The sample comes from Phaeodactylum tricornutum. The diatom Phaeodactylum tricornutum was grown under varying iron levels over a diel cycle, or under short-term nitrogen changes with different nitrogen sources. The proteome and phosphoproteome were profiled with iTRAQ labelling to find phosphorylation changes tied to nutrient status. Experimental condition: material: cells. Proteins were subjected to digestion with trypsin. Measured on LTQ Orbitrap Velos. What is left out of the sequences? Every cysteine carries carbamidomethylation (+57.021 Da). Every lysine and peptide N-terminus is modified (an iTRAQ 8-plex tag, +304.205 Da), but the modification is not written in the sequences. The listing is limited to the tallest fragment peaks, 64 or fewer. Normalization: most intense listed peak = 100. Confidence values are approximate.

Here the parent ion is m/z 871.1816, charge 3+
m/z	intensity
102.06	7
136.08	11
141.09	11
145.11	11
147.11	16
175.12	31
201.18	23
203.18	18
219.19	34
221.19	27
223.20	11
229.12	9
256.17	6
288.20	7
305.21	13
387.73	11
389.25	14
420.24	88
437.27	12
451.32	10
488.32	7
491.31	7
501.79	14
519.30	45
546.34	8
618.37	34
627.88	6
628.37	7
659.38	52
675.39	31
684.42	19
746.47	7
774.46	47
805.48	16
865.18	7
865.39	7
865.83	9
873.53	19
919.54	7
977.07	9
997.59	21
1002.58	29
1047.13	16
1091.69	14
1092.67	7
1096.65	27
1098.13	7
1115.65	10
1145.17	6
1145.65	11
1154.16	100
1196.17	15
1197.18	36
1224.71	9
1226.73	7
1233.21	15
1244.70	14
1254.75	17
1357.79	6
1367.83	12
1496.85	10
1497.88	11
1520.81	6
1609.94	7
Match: DVVGVVELELYKGNVTIR (99%)
Modified residues: only the fixed ones
Mass error: +0.9 ppm
Share of listed intensity explained: 69%
Bond coverage: 16 of 17
Protein match: Argininosuccinate synthase (PTTT1_LOCUS7083, A0A8J9SPG7)
Location: 346-363
Species: Phaeodactylum tricornutum
Measured neutral mass: 2610.523 Da
Order taken from the database: G13-N14
Assigned peaks: 1154.16 (b16-NH3(2+)); 420.24 (b1); 659.38 (y6); 774.46 (b5); 519.30 (b2); 618.37 (b3); 675.39 (b4); 175.12 (y1); 1002.58 (b7); 1096.65 (y17(2+)); 997.59 (y15(2+)); 684.42 (y9(2+)); 873.53 (b6); 1254.75 (y8); 1047.13 (y16(2+)); 805.48 (y11(2+)); 1091.69 (y7); 1244.70 (b9); 389.25 (y3); 305.21 (intact tag); 1367.83 (y9); 136.08 (Imm-Y); 1496.85 (y10); 1115.65 (b8); 977.07 (b12(2+)); 229.12 (VE internal); 546.34 (y7(2+)); 491.31 (a2); 746.47 (a5); 865.18 (parent-H2O(3+)); 919.54 (y13(2+)); 288.20 (y2); 488.32 (y4); 1609.94 (y11); 102.06 (Imm-E); 627.88 (y8(2+)); 256.17 (VVG internal); 1357.79 (b10)